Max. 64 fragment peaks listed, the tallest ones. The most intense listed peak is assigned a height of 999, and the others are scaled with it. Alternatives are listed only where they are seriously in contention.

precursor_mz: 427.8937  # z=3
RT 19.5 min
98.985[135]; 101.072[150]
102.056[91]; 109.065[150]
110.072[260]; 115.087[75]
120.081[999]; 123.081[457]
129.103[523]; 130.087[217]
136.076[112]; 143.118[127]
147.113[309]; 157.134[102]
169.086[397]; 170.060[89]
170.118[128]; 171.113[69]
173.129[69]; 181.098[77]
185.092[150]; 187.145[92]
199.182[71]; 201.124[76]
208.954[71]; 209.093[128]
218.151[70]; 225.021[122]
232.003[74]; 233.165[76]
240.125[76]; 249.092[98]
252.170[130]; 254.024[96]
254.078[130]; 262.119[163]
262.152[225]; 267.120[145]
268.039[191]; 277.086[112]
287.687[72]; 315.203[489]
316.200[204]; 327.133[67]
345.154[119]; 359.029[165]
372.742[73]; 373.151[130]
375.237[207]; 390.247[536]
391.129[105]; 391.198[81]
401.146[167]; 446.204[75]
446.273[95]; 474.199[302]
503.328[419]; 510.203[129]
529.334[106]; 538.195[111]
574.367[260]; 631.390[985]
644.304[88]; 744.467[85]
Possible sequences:
  M[+15.9949]EGGFLGALSRK [0.99]
Modified residues: oxidation on M1 | Molecular formula: C55H92N16O17S | Calculated mass: 1280.6547 Da | Precursor error: +3.6 ppm | Matched intensity: 55% | Backbone bonds with an ion: 8 of 11 | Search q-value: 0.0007 | Protein: TIGR00266 family protein (NITMOv2_4561, A0A0K2GJ25) | Observed mass: 1280.659 Da | Order not shown by the fragments: M1-E2, S10-R11
Peak identities: Imm-F = 120.081, y6 = 631.390, y3 = 390.247, y1-H2O = 129.103, y4 = 503.328, y1 = 147.113, b5-CH4SO = 474.199, y5 = 574.367, y1-NH3 = 130.087, y6^2 = 316.200, int GGF = 262.119, y4^2 = 252.170, a5 = 510.203, int LG-CO = 143.118, b2 = 277.086, b5 = 538.195, b4 = 391.129, a2 = 249.092, y8^2 = 446.273, Imm-E = 102.056, b7-CH4SO = 644.304, y7 = 744.467, int LS = 201.124, y7^2 = 372.742, y5^2 = 287.687, int LS-CO = 173.129, int LG = 171.113, b4-CH4SO = 327.133

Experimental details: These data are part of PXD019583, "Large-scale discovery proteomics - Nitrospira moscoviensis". Material from Nitrospira moscoviensis was analysed. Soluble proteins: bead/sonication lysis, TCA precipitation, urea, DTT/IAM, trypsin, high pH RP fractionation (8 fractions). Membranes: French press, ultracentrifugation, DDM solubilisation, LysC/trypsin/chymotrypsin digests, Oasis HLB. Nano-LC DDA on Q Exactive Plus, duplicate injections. The sample was digested using trypsin.